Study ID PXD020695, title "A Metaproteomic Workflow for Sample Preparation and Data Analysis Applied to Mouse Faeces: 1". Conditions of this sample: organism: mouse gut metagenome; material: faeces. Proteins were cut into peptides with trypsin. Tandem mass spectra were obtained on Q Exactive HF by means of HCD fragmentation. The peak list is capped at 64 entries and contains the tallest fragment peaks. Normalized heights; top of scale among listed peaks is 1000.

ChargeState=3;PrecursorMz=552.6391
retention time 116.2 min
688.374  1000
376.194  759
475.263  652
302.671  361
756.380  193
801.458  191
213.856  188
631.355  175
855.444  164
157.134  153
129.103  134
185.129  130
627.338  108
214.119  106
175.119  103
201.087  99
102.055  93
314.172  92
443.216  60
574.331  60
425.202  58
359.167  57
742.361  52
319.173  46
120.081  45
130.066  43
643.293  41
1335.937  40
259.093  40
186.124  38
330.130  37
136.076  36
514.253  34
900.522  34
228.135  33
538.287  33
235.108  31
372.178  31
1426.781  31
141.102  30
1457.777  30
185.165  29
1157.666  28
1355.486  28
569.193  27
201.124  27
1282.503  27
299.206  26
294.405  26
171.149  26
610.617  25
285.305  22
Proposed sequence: LAEELAEVLGGVVGGSR [very strong]
Modified residues: none
Chemical formula: C71H122N20O25
Theoretical neutral mass: 1654.8890 Da
Ions assigned:
688.374  1000 y8
376.194  759 y4
475.263  652 y5
302.671  361 ?
756.380  193 b7
801.458  191 y9
213.856  188 ?
631.355  175 y7
855.444  164 b8
157.134  153 a2
129.103  134 ?
185.129  130 b2
627.338  108 b6
214.119  106 internal-GGV
175.119  103 y1
201.087  99 internal-AE
102.055  93 E immonium
314.172  92 b3
443.216  60 b4
574.331  60 y6
425.202  58 b4-H2O
359.167  57 y4-NH3
742.361  52 ?
319.173  46 y3
120.081  45 ?
130.066  43 ?
643.293  41 ?
1335.937  40 ?
259.093  40 internal-EE
186.124  38 ?
330.130  37 internal-AEE
136.076  36 ?
514.253  34 ?
900.522  34 y10
228.135  33 internal-LGG
538.287  33 b5-H2O
235.108  31 ?
372.178  31 internal-EEL
1426.781  31 ?
141.102  30 ?
1457.777  30 ?
185.165  29 ?
1157.666  28 ?
1355.486  28 ?
569.193  27 ?
201.124  27 ?
1282.503  27 ?
299.206  26 ?
294.405  26 ?
171.149  26 ?
610.617  25 ?
285.305  22 ?